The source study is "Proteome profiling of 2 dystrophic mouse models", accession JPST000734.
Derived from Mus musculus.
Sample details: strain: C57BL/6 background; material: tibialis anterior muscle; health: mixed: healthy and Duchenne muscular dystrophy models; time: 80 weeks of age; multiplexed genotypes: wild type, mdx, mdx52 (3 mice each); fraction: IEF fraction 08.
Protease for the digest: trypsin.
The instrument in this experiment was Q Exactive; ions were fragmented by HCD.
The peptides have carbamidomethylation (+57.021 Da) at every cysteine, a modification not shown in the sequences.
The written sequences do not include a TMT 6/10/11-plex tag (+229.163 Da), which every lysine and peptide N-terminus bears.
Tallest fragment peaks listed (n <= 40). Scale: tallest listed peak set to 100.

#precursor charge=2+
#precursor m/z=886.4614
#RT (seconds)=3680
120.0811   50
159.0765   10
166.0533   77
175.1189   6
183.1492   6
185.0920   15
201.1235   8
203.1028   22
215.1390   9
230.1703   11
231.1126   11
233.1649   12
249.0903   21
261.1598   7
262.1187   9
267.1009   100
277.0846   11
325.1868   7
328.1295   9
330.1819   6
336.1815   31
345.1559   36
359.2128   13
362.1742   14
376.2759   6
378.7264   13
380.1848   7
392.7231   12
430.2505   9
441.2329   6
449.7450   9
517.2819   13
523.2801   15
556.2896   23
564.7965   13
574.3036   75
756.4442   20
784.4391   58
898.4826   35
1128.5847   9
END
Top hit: EASGPINFTVFLTM[Oxidation] - firm, 99%
Formula: C78[13C]4H127N16[15N]O24S | Precursor error: +1.0 ppm | Precursor neutral mass: 1770.908 Da | Residues the ladder does not order: P5-I6, F8-F11
Fragment ions: 267.1009 is y2 | 166.0533 is y1 | 574.3036 is b4 | 784.4391 is b6 | 120.0811 is immonium F | 898.4826 is b7 | 556.2896 is b4-H2O | 203.1028 is y2-CH4SO | 249.0903 is y2-H2O | 756.4442 is a6 | 362.1742 is y3-H2O | 517.2819 is b3 | 359.2128 is b1 | 233.1649 is internal-FL-CO | 230.1703 is whole tag | 159.0765 is internal-AS | 262.1187 is internal-NF | 215.1390 is internal-LT | 1128.5847 is b9-H2O | 430.2505 is b2 | 201.1235 is internal-TV | 380.1848 is y3 | 325.1868 is internal-PIN | 261.1598 is internal-FL